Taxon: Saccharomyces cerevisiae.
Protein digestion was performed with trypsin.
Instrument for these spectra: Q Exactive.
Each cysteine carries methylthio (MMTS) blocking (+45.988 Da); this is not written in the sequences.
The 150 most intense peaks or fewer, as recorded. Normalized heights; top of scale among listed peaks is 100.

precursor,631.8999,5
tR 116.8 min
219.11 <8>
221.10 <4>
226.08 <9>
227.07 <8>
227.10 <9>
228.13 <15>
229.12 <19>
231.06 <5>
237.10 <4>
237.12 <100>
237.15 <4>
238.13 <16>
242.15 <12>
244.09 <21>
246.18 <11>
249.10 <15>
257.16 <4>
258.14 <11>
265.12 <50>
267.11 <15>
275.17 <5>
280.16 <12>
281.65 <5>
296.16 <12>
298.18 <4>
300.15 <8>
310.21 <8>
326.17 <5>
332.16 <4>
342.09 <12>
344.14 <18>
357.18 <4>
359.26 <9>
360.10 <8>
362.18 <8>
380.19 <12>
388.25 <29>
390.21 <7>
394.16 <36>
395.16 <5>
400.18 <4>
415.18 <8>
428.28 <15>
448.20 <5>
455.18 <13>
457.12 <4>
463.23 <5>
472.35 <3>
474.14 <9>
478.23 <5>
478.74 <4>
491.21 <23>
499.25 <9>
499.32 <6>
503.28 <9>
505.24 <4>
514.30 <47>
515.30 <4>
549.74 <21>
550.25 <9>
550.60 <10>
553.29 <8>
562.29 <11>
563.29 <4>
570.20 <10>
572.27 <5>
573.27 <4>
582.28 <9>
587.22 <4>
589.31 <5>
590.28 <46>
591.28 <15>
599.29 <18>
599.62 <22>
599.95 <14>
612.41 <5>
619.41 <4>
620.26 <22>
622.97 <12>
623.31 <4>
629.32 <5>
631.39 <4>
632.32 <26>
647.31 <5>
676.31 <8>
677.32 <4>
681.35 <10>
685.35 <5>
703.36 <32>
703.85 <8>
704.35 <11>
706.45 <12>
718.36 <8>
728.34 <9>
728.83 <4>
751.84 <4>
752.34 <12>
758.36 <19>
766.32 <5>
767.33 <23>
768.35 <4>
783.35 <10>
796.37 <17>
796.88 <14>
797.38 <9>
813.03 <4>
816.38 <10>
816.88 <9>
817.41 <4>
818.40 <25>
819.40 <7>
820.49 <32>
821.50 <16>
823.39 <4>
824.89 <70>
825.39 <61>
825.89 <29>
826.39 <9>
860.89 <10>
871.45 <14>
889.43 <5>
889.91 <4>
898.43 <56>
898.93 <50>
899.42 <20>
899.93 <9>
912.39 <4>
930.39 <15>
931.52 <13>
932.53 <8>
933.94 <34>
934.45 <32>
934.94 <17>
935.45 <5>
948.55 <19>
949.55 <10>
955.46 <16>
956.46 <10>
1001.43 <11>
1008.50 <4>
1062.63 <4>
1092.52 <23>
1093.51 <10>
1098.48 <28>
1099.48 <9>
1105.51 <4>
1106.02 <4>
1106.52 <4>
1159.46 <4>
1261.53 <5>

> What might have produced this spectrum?
TYEPVLNEDDLAFGGEANKHHWEDLQK (prob. 99%)

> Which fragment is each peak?
275.17 [y2], 388.25 [y3], 503.28 [y4], 818.40 [y6], 955.46 [y7], 478.23 [y7(2+)], 1092.52 [y8], 824.89 [y14(2+)], 898.43 [y15(2+)], 599.29 [y15(3+)], 933.94 [y16(2+)], 622.97 [y16(3+)], 1105.51 [y19(2+)], 265.12 [b2], 394.16 [b3], 491.21 [b4], 590.28 [b5], 703.36 [b6], 817.41 [b7], 257.16 [y2-H2O], 258.14 [y2-NH3], 816.38 [y14-NH3(2+)], 889.43 [y15-H2O(2+)], 889.91 [y15-NH3(2+)], 572.27 [b5-H2O], 685.35 [b6-H2O], 1159.46 [b10-NH3], 237.12 [a2], 562.29 [a5], 219.11 [internal AF], 226.08 [internal NE-H2O], 227.10 [internal EP], 228.13 [internal LN], 229.12 [internal DL], 231.06 [internal DD], 242.15 [internal LQ], 244.09 [internal NE], 300.15 [internal DLA], 310.21 [internal PVL], 326.17 [internal EPV], 342.09 [internal EDD-H2O], 344.14 [internal DDL], 357.18 [internal LNE], 360.10 [internal EDD], 415.18 [internal DDLA], 474.14 [internal NEDD], 553.29 [internal PVLNE], 238.13 [a2 M+1], 395.16 [b3 M+1], 478.74 [y7(2+) M+1], 563.29 [a5 M+1], 573.27 [b5-H2O M+1], 591.28 [b5 M+1], 599.62 [y15(3+) M+1], 599.95 [y15(3+) M+2], 623.31 [y16(3+) M+1], 816.88 [y14-NH3(2+) M+1], 819.40 [y6 M+1], 825.39 [y14(2+) M+1], 825.89 [y14(2+) M+2], 826.39 [y14(2+) M+3], 898.93 [y15(2+) M+1], 899.42 [y15(2+) M+2], 899.93 [y15(2+) M+3], 934.45 [y16(2+) M+1], 934.94 [y16(2+) M+2], 935.45 [y16(2+) M+3], 956.46 [y7 M+1], 1093.51 [y8 M+1]

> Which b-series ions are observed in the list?
b2, b3, b4, b5, b6 and b7.